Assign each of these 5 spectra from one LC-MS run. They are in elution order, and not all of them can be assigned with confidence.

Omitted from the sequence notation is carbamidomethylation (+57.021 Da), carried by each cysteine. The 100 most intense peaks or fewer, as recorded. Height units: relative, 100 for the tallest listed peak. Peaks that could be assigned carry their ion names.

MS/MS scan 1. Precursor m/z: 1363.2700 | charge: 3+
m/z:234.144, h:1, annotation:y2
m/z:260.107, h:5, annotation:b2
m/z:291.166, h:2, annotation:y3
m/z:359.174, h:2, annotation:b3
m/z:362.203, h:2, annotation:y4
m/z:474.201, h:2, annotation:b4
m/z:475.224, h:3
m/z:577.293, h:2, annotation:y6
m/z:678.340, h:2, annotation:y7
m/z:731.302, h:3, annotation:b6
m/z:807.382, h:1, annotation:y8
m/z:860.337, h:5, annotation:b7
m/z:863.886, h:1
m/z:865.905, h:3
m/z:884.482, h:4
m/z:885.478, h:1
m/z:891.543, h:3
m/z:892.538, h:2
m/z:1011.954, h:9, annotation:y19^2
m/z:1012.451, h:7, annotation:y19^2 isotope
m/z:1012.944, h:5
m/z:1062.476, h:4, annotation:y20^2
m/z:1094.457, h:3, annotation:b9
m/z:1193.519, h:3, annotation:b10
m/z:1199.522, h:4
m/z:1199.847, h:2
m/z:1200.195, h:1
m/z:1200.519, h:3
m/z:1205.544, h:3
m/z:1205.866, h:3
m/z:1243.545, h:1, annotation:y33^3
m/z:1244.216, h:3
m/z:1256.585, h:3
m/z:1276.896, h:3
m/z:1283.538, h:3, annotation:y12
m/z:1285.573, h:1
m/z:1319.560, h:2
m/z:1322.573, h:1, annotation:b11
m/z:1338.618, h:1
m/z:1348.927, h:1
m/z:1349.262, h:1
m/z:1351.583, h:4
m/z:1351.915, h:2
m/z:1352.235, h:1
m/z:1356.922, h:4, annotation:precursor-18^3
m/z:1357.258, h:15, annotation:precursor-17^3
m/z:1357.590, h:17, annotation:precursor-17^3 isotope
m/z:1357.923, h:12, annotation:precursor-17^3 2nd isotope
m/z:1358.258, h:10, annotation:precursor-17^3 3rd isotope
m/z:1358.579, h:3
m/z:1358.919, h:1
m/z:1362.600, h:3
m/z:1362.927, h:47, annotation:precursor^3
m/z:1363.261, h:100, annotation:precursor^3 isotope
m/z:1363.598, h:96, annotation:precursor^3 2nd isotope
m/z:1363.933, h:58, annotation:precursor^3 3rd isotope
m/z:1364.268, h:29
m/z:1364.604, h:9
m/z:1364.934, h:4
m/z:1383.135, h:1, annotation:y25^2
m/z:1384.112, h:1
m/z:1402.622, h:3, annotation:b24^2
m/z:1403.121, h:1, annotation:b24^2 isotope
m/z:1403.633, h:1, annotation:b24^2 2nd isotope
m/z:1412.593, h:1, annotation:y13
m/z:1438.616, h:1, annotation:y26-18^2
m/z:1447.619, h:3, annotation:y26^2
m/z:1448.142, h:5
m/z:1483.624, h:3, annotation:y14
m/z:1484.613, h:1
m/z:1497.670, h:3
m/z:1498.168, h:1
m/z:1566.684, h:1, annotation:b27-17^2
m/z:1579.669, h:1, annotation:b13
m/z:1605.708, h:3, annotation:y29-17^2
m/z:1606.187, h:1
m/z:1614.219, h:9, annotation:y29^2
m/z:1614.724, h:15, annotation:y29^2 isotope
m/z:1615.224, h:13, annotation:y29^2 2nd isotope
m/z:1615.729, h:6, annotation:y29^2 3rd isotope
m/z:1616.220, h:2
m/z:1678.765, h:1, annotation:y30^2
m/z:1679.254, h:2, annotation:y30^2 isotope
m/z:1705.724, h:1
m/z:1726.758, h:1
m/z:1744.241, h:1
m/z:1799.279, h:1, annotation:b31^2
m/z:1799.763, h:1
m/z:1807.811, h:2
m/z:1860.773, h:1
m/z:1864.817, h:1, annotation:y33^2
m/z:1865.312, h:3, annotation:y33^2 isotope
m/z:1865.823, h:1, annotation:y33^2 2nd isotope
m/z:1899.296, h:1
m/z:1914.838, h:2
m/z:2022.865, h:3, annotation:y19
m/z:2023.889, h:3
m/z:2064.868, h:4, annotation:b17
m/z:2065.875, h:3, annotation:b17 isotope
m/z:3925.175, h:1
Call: MQVDQEEPHVEEQQQQTPAENKAESEEMETSQAGSK at M+1 (90%)
PTMs: none
Elemental formula: C164H260N48O70S2
Residues the ladder does not order: M1-Q2, Q5-E6, P8-H9, E12-Q13, P18-K22, S25-M28, S35-K36

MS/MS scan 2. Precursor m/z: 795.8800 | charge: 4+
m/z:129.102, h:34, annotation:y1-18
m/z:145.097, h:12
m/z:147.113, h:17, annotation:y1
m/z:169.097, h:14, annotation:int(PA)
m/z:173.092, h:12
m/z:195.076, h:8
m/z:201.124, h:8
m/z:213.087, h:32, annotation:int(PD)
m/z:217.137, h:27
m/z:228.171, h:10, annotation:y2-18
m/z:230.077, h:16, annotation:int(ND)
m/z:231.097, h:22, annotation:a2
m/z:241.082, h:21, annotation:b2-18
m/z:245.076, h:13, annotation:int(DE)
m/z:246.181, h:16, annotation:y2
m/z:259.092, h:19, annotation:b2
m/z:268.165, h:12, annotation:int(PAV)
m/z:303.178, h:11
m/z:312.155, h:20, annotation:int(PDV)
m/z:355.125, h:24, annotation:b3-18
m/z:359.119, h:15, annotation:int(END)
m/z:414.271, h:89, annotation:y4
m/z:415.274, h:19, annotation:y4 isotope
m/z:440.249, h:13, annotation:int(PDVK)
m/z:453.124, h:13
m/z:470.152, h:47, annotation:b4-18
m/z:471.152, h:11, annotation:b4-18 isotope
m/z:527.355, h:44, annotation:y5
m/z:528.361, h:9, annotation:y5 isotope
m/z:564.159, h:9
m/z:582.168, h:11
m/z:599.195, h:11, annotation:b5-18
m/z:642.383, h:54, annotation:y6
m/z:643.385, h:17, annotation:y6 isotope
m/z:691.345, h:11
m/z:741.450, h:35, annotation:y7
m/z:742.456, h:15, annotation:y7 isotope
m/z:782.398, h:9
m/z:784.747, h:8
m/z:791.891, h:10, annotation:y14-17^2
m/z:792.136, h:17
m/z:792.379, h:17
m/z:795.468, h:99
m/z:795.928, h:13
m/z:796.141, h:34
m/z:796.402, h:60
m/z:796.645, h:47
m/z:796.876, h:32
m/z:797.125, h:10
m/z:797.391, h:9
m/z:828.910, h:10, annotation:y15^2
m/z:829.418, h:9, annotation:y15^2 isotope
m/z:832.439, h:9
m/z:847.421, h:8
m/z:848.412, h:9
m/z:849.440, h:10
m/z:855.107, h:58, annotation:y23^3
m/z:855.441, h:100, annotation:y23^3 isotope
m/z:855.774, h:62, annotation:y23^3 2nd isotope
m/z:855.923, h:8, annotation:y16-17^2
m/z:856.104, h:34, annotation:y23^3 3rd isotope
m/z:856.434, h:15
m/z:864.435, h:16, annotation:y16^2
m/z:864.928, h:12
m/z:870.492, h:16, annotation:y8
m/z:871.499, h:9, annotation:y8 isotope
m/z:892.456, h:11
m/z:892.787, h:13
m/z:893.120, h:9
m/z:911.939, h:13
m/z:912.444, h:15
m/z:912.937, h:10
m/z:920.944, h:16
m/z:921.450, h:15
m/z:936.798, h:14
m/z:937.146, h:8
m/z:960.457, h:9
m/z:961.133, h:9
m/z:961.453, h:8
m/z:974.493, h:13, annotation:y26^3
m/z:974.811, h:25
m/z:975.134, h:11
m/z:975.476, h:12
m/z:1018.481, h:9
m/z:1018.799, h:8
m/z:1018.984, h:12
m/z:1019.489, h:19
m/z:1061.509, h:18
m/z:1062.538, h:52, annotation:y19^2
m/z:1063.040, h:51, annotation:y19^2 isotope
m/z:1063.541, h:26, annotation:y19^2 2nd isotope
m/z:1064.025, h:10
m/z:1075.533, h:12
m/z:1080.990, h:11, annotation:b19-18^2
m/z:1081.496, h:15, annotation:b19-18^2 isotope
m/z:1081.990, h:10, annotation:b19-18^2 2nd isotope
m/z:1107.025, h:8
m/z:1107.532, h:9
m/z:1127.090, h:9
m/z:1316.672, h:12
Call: EENDEPDVKPWLAGPKEEDMEVDIPAVK at M+1 (90%)
PTMs: none
Elemental formula: C139H215N33O50S
Residues the ladder does not order: N3-E5, P6-K9, P10-L12, G14-M20, P25-A26

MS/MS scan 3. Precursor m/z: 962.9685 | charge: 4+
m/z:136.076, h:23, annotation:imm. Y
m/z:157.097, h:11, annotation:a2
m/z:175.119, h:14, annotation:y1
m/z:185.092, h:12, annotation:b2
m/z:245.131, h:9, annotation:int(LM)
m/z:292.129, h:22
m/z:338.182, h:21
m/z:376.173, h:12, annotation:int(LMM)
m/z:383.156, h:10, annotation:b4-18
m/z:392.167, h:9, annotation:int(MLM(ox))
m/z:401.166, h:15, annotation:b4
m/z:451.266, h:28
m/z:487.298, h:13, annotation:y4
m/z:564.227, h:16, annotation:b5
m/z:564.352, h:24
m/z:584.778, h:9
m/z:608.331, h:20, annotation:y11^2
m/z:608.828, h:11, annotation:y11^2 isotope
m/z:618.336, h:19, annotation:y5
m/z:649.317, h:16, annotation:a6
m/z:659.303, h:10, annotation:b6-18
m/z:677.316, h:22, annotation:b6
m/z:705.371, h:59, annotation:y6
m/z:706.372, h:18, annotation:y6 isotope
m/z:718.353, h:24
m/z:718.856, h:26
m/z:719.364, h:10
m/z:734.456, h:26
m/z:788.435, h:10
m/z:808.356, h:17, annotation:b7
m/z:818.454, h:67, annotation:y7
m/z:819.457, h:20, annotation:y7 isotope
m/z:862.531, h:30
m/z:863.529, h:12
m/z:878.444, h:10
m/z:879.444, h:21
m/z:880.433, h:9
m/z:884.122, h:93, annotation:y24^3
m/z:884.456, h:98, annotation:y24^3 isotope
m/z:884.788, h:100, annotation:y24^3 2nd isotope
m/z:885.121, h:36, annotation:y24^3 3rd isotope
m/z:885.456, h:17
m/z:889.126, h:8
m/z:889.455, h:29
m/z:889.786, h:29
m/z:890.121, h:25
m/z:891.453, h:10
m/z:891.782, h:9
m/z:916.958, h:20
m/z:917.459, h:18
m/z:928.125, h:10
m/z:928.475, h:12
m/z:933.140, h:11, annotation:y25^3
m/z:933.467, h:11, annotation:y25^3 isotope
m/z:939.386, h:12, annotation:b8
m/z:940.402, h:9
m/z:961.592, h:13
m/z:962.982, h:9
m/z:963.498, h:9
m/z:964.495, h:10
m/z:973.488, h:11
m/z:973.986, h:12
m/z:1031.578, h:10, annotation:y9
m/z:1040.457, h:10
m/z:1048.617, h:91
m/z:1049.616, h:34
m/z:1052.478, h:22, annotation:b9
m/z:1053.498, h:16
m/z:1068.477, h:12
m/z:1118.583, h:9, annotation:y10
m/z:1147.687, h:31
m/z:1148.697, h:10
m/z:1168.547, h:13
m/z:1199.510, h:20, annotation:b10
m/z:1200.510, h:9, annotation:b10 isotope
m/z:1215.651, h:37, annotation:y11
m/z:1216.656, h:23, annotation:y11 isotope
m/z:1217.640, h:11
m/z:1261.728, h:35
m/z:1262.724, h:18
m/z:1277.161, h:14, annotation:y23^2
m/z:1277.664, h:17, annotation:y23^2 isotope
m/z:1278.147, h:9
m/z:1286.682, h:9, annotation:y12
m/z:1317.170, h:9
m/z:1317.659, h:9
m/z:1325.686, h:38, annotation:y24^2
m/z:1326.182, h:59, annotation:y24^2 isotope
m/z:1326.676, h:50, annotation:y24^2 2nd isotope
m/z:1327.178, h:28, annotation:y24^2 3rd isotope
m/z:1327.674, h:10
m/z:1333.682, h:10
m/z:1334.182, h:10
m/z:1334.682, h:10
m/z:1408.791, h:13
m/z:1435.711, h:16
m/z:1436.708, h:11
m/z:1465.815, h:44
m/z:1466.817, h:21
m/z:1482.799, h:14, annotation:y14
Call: SPSEYLMMLM(ox)PPSQEEEKDKPVAPSNVLSMAQLR (50%); else SPSEYLMM(ox)LMPPSQEEEKDKPVAPSNVLSMAQLR (45%)

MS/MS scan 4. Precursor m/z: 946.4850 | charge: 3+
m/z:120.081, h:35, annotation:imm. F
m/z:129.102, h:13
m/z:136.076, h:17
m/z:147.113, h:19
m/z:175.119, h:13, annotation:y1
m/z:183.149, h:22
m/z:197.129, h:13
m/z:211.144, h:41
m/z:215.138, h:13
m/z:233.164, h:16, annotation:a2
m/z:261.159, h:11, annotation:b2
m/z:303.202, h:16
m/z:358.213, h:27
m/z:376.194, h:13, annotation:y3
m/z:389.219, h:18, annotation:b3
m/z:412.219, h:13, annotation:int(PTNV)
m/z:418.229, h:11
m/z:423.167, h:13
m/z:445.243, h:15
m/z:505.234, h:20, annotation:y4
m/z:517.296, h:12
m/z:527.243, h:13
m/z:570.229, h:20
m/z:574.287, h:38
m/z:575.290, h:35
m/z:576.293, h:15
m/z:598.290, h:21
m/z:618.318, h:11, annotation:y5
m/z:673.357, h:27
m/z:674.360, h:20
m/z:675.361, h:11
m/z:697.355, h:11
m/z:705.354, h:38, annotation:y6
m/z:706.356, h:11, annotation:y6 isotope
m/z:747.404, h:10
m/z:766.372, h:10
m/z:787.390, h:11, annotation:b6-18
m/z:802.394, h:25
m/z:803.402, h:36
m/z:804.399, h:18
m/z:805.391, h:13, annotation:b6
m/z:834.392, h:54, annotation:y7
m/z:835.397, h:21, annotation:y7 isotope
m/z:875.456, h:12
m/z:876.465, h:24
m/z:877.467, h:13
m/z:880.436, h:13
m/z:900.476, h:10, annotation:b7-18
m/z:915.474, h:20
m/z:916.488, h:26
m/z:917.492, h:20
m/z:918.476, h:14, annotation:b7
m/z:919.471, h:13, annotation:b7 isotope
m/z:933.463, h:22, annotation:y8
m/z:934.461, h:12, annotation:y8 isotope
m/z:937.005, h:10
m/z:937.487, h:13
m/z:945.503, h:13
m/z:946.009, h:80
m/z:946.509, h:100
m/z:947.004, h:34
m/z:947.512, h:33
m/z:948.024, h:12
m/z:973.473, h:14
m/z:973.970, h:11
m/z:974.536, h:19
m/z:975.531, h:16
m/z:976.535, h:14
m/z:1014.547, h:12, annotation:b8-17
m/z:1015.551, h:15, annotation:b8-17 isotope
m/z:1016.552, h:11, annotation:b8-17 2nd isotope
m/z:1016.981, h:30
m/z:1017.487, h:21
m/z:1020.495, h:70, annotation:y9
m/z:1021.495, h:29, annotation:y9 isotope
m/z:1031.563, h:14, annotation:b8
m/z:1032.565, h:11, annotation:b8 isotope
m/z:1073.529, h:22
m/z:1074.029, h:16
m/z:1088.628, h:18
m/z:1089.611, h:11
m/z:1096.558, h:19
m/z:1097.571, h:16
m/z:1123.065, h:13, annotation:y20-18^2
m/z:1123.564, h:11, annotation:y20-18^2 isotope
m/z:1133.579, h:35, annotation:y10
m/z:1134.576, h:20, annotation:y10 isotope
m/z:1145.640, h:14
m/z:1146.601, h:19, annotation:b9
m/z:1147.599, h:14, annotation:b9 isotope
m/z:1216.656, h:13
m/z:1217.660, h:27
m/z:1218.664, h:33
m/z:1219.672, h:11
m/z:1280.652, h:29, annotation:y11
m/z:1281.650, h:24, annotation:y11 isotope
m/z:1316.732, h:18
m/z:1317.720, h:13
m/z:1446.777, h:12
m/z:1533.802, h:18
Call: FLQWTELLDPTNVFISVESIENSR (99%)
PTMs: none
Elemental formula: C129H197N31O41
Residues the ladder does not order: F1-L2, W4-E6, P10-V13, N22-S23

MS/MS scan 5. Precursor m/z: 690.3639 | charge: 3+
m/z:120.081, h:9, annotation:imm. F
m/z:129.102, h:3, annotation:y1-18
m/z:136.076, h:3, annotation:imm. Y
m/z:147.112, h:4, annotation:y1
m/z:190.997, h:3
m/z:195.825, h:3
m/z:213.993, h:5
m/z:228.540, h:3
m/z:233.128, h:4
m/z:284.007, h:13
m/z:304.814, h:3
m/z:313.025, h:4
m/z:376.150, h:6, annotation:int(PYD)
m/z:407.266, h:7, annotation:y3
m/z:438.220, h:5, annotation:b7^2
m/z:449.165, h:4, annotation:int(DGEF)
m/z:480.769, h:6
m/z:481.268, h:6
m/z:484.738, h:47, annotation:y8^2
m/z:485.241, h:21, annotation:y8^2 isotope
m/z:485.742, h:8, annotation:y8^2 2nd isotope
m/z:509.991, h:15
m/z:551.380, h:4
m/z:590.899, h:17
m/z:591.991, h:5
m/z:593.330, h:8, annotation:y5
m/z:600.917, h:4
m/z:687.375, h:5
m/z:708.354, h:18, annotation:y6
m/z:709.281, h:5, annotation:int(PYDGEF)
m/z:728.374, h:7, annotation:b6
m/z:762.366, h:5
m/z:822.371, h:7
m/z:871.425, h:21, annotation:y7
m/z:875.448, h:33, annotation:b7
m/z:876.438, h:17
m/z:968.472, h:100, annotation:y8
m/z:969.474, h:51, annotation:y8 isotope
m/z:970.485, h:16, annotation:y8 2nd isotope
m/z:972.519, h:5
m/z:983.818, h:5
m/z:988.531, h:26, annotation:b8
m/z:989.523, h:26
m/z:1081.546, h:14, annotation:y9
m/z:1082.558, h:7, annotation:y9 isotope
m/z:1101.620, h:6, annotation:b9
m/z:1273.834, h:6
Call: INKGWEFILPYDGEFIK (99%)
PTMs: none
Elemental formula: C101H145N21O26
Residues the ladder does not order: I1-E6, G13-E14, F15-I16

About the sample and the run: organism=Homo sapiens. The digesting enzyme was trypsin. Fragmented by HCD.